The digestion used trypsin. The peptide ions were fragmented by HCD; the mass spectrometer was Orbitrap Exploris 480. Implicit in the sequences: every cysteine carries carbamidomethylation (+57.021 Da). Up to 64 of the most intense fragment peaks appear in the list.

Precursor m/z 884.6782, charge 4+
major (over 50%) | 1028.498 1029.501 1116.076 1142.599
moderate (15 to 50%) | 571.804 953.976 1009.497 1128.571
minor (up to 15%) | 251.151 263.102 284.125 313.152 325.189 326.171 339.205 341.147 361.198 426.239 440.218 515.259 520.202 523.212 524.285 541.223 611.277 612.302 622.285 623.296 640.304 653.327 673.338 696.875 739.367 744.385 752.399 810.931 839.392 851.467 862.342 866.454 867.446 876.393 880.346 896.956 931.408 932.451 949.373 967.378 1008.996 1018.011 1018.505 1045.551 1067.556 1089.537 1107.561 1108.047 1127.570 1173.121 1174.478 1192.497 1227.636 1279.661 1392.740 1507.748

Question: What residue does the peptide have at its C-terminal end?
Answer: Arginine [R].

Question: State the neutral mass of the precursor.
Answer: 3534.684 Da, from (m/z − 1.00728) × 4.

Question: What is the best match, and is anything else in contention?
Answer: FDAGESSWSPQIPVQNGDIDLHPGHVVESYVR
Chance of being right: 0.99

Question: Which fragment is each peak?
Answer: 251.15 LH internal, 263.10 b2, 313.15 SPQ internal, 325.19 PVQ internal, 339.21 PQI internal, 426.24 y7(2+), 520.20 b5, 524.29 y4, 571.80 y10(2+), 611.28 PVQNGD internal, 653.33 y5, 696.88 y12(2+), 744.39 y20(3+), 752.40 y6, 810.93 y14(2+), 851.47 y7, 862.34 b8-H2O, 880.35 b8, 896.96 y16(2+), 949.37 b9-H2O, 953.98 y17(2+), 967.38 b9, 1009.00 y18-H2O(2+), 1009.50 y18-NH3(2+), 1018.01 y18(2+), 1018.51 y18(2+) 13C, 1045.55 y9, 1067.56 y19(2+), 1107.56 y20-NH3(2+), 1116.08 y20(2+), 1142.60 y10, 1174.48 b11-H2O, 1192.50 b11, 1227.64 y22-H2O(2+), 1279.66 y11, 1392.74 y12, 1507.75 y13
Probable co-eluting peptide: EAGGPEVVPPGWTEWR [z=2] - 361.20 y2, 541.22 b6, 739.37 b8, 1028.50 y8, 1127.57 y9